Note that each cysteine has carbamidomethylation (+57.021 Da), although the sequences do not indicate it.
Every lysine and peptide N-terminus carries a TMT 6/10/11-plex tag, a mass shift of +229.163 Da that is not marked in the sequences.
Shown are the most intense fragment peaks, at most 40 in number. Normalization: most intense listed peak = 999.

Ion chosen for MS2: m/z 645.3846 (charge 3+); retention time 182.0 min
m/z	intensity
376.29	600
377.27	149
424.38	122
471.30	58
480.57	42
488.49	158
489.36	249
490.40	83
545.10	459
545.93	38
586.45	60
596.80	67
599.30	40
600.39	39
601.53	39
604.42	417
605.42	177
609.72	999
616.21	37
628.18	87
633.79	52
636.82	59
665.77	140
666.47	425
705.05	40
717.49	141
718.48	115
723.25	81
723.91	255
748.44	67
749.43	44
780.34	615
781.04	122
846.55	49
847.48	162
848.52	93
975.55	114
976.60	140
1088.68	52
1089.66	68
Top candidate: QLNYVQLEIDIK
Match confidence: 99%
Chemical formula: C83[13C]8H150N18[15N]2O25
Theoretical neutral mass: 1933.1290 Da
Cleavages seen: 8 of 11
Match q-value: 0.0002
From protein: Twinfilin-1 (TWF1, Q12792)
Position in protein: 197-208
Organism: Homo sapiens
Order not fixed by the main ion series: Q1-Y4
Peaks accounted for: 376.29 [y1], 377.27 [y1+i], 480.57 [y6^2], 488.49 [b6^2], 489.36 [y2], 490.40 [y2+i], 545.10 [b7^2], 586.45 [y3-18], 604.42 [y3], 605.42 [y3+i], 609.72 [b8^2], 665.77 [b9^2], 717.49 [y4], 723.25 [b10^2 or y10-18^2], 748.44 [b4], 780.34 [b11^2], 846.55 [y5], 847.48 [b5], 848.52 [b5+i], 975.55 [b6], 1088.68 [b7]

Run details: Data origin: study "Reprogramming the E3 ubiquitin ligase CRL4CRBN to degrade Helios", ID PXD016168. Taxon: Homo sapiens. The sample: run type: fraction series; strain: Jurkat; material: cells; health: T-cell acute lymphoblastic leukemia cell line; time: 4 hours; tmt channels: vehicle (DMSO) x3, ALV1 1 µM, ALV2 1 µM; fraction: 7. Proteins were digested with trypsin. Run on Orbitrap Fusion Lumos, fragmented with CID. MS2 resolution: low (0.5 m/z tolerance).